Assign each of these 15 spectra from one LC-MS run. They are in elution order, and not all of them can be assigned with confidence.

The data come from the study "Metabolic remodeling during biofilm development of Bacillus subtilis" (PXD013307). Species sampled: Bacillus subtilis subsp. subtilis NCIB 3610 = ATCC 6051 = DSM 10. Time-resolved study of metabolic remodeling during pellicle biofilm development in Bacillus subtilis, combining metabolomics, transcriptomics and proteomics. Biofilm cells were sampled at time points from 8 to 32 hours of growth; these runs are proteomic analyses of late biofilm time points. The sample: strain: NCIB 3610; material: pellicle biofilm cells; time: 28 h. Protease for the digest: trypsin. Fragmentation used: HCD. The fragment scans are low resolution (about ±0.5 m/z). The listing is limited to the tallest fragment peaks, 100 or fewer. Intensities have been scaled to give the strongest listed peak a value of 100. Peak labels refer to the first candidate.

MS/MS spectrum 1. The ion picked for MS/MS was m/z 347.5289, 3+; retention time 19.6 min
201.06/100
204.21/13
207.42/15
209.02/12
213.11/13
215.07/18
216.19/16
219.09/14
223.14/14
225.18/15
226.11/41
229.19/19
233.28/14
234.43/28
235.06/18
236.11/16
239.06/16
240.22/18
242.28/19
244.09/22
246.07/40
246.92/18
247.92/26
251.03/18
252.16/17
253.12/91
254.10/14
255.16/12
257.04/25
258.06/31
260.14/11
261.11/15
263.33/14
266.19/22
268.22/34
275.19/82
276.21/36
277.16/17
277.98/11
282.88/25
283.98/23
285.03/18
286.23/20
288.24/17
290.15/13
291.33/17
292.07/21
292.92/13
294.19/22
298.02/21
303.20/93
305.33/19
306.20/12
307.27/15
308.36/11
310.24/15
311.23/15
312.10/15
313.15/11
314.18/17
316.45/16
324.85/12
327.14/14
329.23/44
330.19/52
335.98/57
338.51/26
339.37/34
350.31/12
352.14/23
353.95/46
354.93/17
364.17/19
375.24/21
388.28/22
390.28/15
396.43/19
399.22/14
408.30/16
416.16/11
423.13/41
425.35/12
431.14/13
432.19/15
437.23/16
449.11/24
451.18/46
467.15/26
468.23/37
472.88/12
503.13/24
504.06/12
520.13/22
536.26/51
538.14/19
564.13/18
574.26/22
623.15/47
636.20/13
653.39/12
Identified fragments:
275.19,y2 +KK
388.28,y3 +I
574.26,y5 +AD
253.12,b2 +DH
353.95,b3 +T
467.15,b4 +L
538.14,b5 +A
Shortlist:
  DHTLADIKK (prob. 55%)
  none of these (prob. 45%)

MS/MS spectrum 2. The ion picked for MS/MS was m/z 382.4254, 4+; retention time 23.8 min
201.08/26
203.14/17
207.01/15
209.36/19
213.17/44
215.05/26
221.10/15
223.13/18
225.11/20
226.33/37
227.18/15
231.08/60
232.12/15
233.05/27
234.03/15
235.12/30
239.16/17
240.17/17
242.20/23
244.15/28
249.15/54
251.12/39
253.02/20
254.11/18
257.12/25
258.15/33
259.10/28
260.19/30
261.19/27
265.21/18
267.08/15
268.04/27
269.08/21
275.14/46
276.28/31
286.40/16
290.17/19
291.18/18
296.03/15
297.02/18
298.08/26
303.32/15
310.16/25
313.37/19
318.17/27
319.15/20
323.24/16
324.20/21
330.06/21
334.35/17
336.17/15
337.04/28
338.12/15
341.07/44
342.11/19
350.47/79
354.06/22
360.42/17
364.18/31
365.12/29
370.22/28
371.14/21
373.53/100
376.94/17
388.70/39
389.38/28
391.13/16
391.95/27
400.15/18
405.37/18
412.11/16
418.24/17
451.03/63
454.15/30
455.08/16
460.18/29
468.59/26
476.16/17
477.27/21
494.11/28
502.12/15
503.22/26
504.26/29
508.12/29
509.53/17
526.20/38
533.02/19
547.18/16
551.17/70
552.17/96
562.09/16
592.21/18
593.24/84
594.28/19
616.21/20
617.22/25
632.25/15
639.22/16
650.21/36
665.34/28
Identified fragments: none made
Shortlist: unknown

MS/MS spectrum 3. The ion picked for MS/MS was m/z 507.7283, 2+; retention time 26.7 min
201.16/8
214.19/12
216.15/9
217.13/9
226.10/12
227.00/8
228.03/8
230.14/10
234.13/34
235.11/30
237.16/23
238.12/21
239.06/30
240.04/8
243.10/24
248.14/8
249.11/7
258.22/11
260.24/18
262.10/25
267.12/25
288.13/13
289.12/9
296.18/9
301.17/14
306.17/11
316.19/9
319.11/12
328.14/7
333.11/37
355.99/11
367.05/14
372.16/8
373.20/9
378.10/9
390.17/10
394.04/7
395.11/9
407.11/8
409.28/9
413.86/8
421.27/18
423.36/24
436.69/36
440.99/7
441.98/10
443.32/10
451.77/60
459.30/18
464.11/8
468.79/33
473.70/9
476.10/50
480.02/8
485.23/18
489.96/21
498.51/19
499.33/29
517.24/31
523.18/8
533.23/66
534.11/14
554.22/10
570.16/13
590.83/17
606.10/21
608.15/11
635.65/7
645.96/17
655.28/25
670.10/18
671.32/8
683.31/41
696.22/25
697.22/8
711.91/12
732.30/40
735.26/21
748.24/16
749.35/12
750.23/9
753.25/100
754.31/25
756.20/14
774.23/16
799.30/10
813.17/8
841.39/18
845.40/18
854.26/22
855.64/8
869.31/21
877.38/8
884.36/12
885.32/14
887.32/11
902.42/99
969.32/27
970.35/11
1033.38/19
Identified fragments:
306.17,y2 +MR
476.10,y4 +GI
533.23,y5 +G
696.22,y6 +Y
753.25,y7 +G
854.26,y8 +T
262.10,b2 +C(+57.02)T
319.11,b3 +G
288.13,y2-H2O
464.11,b4-H2O
234.13,a2
534.11,y5 isotope
697.22,y6 isotope
754.31,y7 isotope
Shortlist:
  C(+57.02)TGYGGIMR (prob. 85%)
  none of these (prob. 15%)
Modifications: carbamidomethylation on C1; Molecular formula: C41H67N13O13S2; Mass error: -0.2 ppm; Share of listed intensity explained: 22%; Order not fixed by the main ion series: G6-I7, M8-R9

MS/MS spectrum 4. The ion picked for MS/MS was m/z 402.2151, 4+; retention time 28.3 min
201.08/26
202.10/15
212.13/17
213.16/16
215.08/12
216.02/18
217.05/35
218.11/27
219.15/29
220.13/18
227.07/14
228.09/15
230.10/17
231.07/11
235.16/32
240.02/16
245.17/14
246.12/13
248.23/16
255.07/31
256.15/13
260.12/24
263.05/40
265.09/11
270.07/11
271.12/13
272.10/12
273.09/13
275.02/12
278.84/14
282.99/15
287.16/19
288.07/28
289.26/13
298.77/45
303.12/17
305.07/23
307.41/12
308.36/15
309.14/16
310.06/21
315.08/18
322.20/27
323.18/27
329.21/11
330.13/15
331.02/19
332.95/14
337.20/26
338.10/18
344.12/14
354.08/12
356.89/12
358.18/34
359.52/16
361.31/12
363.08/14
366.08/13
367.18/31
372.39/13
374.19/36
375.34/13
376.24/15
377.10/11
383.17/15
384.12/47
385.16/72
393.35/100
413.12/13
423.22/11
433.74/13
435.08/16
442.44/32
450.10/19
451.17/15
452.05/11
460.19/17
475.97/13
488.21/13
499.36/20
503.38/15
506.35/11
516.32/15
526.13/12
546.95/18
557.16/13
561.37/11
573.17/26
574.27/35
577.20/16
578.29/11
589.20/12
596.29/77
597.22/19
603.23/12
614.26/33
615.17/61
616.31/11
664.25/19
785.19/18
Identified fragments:
574.27,y5
217.05,b2 +DT
488.21,b5 +SAL
Shortlist:
  DTSALSLSEKNELAK (prob. 80%)
  none of these (prob. 20%)

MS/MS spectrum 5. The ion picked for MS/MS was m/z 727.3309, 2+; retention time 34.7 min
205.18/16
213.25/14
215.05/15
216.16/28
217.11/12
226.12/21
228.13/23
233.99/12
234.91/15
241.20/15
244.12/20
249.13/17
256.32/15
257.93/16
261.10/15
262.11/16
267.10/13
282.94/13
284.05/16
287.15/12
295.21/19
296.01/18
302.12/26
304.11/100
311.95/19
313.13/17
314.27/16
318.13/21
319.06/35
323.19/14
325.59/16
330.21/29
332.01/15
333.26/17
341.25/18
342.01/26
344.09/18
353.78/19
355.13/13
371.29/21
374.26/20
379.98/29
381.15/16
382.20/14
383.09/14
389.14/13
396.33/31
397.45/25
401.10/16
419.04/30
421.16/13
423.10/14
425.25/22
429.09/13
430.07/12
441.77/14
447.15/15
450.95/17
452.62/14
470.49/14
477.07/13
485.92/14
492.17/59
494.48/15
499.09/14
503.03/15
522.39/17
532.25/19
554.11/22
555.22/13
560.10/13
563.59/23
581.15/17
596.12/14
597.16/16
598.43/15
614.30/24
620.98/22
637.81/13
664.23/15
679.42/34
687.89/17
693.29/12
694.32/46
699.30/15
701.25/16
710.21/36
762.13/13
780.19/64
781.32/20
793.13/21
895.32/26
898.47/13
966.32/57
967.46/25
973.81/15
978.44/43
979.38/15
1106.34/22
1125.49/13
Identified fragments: none made
Shortlist: not identified

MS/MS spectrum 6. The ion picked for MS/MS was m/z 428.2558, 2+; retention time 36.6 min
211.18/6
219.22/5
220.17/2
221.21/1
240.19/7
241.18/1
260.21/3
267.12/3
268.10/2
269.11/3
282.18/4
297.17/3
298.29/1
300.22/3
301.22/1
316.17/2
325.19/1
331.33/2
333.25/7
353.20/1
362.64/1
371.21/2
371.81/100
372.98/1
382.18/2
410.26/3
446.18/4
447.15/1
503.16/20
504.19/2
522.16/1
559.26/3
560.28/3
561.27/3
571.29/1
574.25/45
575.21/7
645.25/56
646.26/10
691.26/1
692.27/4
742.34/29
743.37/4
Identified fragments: none made
Shortlist: no confident match

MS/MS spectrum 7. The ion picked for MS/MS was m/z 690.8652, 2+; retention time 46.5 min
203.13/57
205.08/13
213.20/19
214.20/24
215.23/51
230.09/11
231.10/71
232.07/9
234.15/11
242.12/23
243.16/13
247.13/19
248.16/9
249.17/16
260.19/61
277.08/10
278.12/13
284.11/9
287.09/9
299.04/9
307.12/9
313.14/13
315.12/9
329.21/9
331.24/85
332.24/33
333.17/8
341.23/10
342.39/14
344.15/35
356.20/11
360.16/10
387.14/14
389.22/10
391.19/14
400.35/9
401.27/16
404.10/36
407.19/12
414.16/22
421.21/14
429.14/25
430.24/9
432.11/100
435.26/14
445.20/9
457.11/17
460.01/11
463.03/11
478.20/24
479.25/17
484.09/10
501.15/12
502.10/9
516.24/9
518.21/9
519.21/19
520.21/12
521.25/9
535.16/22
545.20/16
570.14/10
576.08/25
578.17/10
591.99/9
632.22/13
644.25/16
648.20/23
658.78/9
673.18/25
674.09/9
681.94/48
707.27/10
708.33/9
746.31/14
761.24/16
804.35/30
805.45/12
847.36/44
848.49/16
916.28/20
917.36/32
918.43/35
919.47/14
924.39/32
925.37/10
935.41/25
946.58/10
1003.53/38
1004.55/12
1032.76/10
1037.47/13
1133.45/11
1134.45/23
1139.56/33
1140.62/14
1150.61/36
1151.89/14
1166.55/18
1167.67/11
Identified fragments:
278.12,y2 +MK
391.19,y3 +L
519.21,y4 +Q
632.22,y5 +L
746.31,y6 +N
847.36,y7 +T
946.58,y8 +V
1003.53,y9 +G
1150.61,y10 +F
231.10,b2 +TE
435.26,b4 +FG
260.19,y2-H2O
213.20,b2-H2O
360.16,b3-H2O
516.24,b5-H2O
203.13,a2
407.19,a4
681.94,precursor-H2O^2+
848.49,y7 isotope
1004.55,y9 isotope
Shortlist:
  TEFGVTNLQLMK (prob. 99%)
Modifications: none; Molecular formula: C61H101N15O19S; Mass error: +2.9 ppm; Share of listed intensity explained: 27%; Order not fixed by the main ion series: T1-E2, M11-K12

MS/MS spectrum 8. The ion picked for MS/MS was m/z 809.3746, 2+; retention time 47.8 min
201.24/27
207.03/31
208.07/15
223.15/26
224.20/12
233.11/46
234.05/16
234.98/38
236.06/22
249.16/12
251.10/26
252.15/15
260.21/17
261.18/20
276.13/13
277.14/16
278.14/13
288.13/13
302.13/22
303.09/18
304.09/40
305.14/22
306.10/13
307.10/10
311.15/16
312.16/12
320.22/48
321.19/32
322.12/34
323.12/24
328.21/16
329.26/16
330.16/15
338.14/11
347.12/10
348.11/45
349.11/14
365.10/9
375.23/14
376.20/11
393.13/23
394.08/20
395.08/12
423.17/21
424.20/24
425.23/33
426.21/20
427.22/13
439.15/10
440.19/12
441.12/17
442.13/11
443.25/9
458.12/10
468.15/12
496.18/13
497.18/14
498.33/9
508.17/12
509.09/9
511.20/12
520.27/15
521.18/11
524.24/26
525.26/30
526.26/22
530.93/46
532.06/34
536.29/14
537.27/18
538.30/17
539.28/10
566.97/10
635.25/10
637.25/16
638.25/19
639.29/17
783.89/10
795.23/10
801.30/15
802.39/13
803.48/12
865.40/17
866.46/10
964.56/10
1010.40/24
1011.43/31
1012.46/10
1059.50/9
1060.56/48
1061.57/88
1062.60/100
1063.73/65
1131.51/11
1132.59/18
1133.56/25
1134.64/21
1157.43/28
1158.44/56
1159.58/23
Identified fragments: none made
Shortlist: no peptide assigned

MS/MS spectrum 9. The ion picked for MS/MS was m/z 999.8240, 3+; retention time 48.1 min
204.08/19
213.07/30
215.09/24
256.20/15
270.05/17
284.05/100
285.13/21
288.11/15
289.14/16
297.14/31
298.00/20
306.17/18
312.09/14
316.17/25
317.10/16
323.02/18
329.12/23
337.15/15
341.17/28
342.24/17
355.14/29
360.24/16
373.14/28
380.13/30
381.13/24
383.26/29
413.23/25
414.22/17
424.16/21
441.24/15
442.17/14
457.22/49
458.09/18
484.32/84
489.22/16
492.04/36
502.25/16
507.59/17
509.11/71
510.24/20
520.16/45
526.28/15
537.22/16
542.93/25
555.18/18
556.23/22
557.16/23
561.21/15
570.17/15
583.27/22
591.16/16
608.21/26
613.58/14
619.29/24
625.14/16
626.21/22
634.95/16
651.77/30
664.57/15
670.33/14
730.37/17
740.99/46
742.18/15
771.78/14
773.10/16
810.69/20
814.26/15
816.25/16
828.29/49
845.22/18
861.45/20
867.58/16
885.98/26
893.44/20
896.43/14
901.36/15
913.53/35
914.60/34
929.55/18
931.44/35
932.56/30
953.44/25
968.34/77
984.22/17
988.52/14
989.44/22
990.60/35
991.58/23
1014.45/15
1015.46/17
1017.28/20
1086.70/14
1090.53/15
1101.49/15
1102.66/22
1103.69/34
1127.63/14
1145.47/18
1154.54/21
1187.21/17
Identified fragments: none made
Shortlist: unassigned

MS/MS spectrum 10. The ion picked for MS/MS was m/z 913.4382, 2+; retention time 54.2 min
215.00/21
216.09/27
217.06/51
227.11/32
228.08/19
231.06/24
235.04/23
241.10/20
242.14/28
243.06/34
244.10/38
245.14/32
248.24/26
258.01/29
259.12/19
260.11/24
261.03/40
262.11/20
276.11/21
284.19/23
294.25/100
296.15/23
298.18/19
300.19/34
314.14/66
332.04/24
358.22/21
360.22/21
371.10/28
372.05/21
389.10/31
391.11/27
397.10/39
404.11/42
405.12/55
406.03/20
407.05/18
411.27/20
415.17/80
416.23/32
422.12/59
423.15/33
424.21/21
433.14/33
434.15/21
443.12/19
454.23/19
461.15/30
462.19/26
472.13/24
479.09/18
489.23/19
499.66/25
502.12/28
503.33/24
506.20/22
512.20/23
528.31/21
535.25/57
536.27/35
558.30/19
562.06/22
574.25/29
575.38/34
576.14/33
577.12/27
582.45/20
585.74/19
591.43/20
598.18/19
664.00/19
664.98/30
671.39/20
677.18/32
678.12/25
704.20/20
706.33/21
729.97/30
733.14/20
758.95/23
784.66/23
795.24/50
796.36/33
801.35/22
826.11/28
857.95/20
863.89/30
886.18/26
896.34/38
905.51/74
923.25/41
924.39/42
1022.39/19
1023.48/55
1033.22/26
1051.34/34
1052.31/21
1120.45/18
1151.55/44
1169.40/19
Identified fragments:
294.25,y2 +FK
422.12,y3 +Q
535.25,y4 +I
575.38,y9^2+
300.19,b3 +TPT
415.17,b4 +D
562.06,b5 +F
677.18,b6 +D
276.11,y2-H2O
397.10,b4-H2O
Shortlist:
  TPTDFDQVQMQIQFK (prob. 50%)
  none of these (prob. 50%)

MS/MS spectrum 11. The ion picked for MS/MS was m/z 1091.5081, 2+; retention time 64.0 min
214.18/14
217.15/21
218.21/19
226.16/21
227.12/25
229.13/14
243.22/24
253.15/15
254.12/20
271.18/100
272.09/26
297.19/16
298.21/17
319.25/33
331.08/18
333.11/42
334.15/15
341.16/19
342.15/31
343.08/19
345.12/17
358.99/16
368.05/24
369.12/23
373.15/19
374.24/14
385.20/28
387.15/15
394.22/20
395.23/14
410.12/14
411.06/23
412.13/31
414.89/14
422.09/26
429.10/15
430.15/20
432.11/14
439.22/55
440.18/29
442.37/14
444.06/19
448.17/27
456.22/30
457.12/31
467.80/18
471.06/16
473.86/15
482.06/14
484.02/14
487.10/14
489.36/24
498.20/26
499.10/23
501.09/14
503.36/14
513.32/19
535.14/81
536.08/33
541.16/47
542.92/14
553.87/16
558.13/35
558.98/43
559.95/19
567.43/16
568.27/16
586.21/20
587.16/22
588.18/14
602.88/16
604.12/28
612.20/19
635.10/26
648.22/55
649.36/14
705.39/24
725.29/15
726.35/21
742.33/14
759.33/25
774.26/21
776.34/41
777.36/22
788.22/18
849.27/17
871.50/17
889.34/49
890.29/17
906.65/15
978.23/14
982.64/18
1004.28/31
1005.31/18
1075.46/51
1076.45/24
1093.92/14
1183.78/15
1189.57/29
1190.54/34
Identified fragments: none made
Shortlist: no confident match

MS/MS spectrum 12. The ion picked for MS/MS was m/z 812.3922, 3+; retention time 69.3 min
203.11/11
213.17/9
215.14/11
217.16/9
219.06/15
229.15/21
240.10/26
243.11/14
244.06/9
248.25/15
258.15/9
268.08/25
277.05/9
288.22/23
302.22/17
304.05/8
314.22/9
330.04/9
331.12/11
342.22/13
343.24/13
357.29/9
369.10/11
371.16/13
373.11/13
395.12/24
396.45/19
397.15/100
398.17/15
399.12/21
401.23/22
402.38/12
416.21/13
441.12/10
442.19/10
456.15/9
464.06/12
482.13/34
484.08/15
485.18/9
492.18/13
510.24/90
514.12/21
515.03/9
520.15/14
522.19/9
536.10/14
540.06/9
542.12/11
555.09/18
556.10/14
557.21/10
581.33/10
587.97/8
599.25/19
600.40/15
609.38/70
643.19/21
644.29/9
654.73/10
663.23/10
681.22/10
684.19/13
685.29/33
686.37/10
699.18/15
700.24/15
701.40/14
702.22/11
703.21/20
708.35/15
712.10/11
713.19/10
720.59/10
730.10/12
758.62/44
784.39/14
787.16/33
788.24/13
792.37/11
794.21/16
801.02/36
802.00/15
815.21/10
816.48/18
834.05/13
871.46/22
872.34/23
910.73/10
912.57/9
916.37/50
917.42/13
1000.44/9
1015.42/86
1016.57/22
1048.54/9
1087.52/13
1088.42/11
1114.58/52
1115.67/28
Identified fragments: none made
Shortlist: no reliable match

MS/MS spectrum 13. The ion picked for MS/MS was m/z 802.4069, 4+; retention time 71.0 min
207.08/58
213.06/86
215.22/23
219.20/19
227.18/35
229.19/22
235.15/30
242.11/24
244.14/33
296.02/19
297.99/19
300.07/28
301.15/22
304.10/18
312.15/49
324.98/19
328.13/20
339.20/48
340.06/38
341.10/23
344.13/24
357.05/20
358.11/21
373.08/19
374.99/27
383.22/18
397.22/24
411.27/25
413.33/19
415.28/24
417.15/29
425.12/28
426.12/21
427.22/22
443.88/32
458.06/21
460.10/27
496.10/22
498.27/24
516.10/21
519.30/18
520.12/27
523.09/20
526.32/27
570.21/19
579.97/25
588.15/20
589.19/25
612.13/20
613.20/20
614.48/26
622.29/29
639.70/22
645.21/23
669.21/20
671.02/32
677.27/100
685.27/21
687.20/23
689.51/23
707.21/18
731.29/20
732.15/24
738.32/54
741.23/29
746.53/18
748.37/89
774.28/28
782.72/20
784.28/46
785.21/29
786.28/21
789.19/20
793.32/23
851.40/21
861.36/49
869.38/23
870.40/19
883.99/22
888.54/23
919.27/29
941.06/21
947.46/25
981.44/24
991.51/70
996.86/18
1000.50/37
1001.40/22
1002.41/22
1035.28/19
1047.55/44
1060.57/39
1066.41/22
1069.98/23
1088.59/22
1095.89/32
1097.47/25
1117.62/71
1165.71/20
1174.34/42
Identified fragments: none made
Shortlist: unidentified

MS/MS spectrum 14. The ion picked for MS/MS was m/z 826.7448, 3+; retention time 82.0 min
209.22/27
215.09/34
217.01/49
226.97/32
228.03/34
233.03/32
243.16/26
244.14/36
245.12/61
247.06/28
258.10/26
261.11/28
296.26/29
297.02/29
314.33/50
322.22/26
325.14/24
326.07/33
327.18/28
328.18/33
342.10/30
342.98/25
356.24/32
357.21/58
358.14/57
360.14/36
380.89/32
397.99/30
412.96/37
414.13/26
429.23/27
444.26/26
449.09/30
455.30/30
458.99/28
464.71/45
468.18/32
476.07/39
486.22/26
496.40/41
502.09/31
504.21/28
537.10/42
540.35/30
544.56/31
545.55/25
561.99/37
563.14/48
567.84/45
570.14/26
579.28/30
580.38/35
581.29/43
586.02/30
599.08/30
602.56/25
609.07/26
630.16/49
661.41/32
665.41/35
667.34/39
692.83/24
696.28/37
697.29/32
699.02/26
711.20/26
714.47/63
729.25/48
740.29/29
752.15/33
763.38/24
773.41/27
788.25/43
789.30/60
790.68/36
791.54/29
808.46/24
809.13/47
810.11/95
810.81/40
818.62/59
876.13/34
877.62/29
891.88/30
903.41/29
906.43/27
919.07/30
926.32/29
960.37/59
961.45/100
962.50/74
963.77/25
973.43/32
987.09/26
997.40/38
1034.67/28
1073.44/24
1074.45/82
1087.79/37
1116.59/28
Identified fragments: none made
Shortlist: no reliable match

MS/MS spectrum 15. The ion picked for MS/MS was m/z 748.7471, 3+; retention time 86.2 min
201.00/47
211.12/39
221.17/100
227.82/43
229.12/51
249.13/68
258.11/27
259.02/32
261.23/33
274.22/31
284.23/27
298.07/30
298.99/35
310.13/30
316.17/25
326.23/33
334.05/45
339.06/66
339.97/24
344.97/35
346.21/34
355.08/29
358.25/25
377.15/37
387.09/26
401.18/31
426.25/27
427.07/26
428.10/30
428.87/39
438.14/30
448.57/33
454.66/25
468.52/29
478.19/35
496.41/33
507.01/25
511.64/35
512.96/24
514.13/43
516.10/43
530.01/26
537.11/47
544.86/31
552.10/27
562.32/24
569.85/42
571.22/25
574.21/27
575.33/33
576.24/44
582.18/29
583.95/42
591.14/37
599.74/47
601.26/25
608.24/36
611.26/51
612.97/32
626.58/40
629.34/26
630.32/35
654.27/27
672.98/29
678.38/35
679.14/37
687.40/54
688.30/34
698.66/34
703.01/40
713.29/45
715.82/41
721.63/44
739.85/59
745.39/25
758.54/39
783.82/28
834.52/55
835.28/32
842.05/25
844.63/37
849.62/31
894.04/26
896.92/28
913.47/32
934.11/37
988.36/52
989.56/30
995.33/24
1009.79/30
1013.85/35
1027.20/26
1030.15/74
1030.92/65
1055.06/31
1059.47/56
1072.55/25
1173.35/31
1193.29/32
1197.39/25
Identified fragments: none made
Shortlist: no confident match